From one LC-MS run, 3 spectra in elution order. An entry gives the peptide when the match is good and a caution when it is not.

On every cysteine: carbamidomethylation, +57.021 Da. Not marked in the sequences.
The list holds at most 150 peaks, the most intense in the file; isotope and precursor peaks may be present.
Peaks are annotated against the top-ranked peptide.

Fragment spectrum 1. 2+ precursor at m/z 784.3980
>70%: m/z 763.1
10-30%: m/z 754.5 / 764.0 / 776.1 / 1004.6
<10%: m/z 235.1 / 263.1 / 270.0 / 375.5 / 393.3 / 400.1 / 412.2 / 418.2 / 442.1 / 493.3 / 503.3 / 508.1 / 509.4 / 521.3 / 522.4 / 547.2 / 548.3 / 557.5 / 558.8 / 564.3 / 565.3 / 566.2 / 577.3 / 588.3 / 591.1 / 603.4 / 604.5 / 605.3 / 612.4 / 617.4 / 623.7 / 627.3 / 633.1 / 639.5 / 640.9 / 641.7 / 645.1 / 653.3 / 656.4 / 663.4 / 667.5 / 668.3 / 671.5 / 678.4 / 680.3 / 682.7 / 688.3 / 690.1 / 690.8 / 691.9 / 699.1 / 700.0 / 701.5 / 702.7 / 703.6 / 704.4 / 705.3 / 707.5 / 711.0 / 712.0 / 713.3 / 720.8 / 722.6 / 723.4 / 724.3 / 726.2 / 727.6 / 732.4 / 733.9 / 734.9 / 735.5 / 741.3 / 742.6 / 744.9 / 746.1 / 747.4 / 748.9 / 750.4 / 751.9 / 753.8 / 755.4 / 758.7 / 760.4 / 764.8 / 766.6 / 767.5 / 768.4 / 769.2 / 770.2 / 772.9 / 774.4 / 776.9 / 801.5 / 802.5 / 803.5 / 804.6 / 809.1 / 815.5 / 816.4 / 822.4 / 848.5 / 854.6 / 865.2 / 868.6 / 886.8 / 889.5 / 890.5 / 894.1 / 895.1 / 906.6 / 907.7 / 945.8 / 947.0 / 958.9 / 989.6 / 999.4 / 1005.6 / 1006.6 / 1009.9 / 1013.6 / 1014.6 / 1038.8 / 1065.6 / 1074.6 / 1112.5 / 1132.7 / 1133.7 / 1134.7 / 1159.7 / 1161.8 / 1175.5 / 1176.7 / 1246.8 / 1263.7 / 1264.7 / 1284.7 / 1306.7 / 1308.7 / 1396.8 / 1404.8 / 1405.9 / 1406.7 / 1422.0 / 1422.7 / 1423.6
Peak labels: 1004.6 (b9) | 1005.6 (b9 13C) | 766.6 (y6) | 564.3 (y4) | 547.2 (y4-NH3) | 802.5 (b7) | 565.3 (y4 13C) | 548.3 (y4-NH3 13C)
Peptide candidates:
  VYQGRVVSDK(carb)MDK (less likely)
  VYQGRVVSDKMDK(carb) (less likely)
The fragments leave the site open.

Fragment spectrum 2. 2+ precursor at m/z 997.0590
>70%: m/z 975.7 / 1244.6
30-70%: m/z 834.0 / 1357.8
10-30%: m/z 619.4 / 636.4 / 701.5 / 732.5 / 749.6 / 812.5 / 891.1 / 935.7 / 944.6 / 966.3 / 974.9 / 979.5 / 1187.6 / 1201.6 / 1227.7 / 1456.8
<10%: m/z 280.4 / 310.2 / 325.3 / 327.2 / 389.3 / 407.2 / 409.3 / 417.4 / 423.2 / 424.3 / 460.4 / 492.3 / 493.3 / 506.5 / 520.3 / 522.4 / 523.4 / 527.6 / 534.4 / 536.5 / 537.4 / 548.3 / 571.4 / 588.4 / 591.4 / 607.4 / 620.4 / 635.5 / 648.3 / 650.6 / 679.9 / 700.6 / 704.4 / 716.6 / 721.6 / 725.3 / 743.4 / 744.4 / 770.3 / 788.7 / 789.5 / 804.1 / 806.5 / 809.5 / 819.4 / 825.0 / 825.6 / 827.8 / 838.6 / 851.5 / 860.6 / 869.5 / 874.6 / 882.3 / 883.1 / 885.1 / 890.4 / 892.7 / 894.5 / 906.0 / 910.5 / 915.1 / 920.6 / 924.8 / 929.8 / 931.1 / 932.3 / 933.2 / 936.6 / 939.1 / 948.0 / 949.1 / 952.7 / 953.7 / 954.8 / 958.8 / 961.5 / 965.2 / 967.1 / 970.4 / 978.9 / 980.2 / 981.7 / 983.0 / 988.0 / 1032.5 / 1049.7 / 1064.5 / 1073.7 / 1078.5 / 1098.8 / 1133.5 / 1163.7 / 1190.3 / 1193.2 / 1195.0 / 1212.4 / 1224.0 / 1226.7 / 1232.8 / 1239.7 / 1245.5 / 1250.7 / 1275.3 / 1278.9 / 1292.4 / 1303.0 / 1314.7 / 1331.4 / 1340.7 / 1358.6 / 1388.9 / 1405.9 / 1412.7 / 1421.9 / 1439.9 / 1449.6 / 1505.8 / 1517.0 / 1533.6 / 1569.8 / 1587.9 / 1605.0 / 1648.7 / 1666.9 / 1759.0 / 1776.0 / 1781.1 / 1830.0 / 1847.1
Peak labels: 1244.6 (y11) | 1357.8 (y12) | 834.0 (y15 2+) | 1456.8 (y13) | 812.5 (y7-H2O) | 1187.6 (y10) | 749.6 (b7) | 636.4 (b6) | 891.1 (y16 2+) | 732.5 (b7-NH3) | 1227.7 (y11-NH3) | 619.4 (b6-NH3) | 701.5 (y6) | 944.6 (y8) | 537.4 (b5) | 1073.7 (y9) | 1340.7 (y12-NH3) | 789.5 (b8-NH3) | 1776.0 (b16) | 1245.5 (y11 13C) | 460.4 (y4) | 1666.9 (y15) | 1605.0 (b15) | 520.3 (b5-NH3) | 1049.7 (b10) | 1405.9 (b13) | 1226.7 (y11-H2O) | 588.4 (y5) | 1847.1 (b17) | 424.3 (b4) | 389.3 (y3) | 1439.9 (y13-NH3) | 920.6 (b9) | 1587.9 (b15-NH3) | 620.4 (b6-NH3 13C) | 1388.9 (b13-NH3) | 310.2 (b3-NH3) | 1358.6 (y12 13C) | 1163.7 (b11)
Peptide candidates:
  VLNPIVIGNENEIQAK(carb)AK (highly likely)
Monoisotopic mass: 1992.1004 Da | Species: Bacillus subtilis

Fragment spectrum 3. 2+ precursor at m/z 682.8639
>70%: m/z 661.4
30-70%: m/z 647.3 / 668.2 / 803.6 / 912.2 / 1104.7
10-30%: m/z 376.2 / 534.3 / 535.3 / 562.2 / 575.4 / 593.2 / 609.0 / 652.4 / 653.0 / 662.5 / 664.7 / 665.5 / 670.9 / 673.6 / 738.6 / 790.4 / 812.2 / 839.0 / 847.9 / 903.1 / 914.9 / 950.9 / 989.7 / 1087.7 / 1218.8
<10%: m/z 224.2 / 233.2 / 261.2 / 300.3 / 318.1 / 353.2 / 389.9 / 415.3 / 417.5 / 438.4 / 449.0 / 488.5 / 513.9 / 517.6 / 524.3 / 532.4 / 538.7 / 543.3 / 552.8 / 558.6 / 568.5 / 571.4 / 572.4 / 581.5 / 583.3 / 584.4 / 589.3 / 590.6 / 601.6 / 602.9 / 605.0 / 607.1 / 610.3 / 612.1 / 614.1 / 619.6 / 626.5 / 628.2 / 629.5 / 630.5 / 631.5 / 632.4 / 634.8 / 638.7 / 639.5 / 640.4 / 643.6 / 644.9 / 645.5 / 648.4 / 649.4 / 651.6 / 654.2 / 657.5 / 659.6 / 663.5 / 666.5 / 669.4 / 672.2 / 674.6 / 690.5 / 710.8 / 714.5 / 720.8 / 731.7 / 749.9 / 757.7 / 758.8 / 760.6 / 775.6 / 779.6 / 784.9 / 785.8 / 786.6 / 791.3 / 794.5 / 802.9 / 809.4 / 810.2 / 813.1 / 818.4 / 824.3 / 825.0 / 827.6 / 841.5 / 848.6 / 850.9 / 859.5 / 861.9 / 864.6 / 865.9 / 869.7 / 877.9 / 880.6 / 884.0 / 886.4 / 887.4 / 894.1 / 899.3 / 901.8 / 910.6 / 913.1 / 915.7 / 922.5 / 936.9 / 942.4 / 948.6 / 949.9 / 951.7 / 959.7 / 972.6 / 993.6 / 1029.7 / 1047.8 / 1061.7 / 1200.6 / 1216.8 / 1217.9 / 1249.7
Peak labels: 1104.7 (y9) | 803.6 (y7) | 790.4 (b6) | 562.2 (b4) | 989.7 (y8) | 575.4 (y5) | 534.3 (a4) | 1087.7 (y9-NH3) | 1218.8 (b10) | 376.2 (b3) | 690.5 (y6) | 1047.8 (b9) | 657.5 (b5-H2O) | 233.2 (a2) | 948.6 (b8) | 791.3 (b6 13C) | 261.2 (b2) | 488.5 (y4) | 417.5 (y3) | 1029.7 (b9-H2O) | 859.5 (b7-H2O)
Peptide candidates:
  LFDWIDSAVK(carb)K (highly likely)
Monoisotopic mass: 1363.7136 Da | Species: Bacillus subtilis

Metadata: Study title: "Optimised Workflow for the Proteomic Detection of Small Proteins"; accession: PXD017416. In terms of species, the sample is from Bacillus subtilis subsp. subtilis str. 168. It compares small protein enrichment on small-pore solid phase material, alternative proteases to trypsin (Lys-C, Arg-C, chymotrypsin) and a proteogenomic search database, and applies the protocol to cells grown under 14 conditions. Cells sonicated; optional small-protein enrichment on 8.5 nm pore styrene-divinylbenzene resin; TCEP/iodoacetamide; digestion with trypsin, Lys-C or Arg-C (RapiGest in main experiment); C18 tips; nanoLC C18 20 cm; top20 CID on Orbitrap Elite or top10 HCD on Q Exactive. Recorded for this sample: strain: 168 trp+; material: cells; extract: Lys-C digest; method: LTQ Orbitrap Elite, CID. Proteolysis was carried out with trypsin. Peptides were fragmented with CID. Expect fragment mass errors of up to 0.5 m/z.